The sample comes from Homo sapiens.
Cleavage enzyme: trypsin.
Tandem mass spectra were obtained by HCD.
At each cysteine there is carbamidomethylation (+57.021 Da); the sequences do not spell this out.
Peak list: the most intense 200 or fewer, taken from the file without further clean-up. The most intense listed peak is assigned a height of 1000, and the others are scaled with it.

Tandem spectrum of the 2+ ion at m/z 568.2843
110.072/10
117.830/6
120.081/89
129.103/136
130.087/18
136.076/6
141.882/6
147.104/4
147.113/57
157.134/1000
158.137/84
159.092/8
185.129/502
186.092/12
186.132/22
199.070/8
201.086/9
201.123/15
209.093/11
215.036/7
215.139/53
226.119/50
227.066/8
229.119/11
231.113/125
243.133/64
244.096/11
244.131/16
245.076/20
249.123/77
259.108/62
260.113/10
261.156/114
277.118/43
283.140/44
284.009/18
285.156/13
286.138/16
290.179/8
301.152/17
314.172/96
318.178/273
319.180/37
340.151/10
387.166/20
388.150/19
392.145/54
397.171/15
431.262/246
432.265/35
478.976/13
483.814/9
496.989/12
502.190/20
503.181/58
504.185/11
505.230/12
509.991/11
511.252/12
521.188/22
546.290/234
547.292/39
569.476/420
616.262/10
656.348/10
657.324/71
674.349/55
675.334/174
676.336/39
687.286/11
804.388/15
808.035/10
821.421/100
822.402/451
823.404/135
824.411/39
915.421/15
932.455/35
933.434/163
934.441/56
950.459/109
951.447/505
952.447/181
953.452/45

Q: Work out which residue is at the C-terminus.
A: Lysine, K.

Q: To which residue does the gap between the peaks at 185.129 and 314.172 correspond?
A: Gap 129.043: glutamate (E), residue mass 129.043.

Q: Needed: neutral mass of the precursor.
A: Applying (m/z − 1.00728) × 2 yields 1134.554 Da.

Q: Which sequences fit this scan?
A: ALEFQ[Deamidated]DLGNK, very strong

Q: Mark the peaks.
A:
  120.08 imm(F)
  129.10 y1-H2O
  130.09 y1-NH3
  147.11 y1
  157.13 a2
  158.14 a2 M+1
  185.13 b2
  186.13 b2 M+1
  201.12 int DL-CO
  215.14 int LE-CO
  229.12 int DL
  243.13 int LE
  244.13 y2-NH3
  245.08 int Q[Deamidated]D
  249.12 int EF-CO
  259.11 int EF-H2O
  260.11 int EF-H2O M+1
  261.16 y2
  277.12 int EF
  285.16 int LGN
  286.14 int DLG
  301.15 y3-NH3
  314.17 b3
  318.18 y3
  319.18 y3 M+1
  392.15 int FQ[Deamidated]D
  431.26 y4
  432.27 y4 M+1
  505.23 int FQ[Deamidated]DL
  521.19 int EFQ[Deamidated]D
  546.29 y5
  547.29 y5 M+1
  657.32 y6-H2O
  675.33 y6
  676.34 y6 M+1
  804.39 y7-H2O
  822.40 y7
  823.40 y7 M+1
  824.41 y7 M+2
  933.43 y8-H2O
  934.44 y8-H2O M+1
  951.45 y8
  952.45 y8 M+1
  953.45 y8 M+2

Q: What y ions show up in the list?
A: y1, y2, y3, y4, y5, y6, y7 and y8.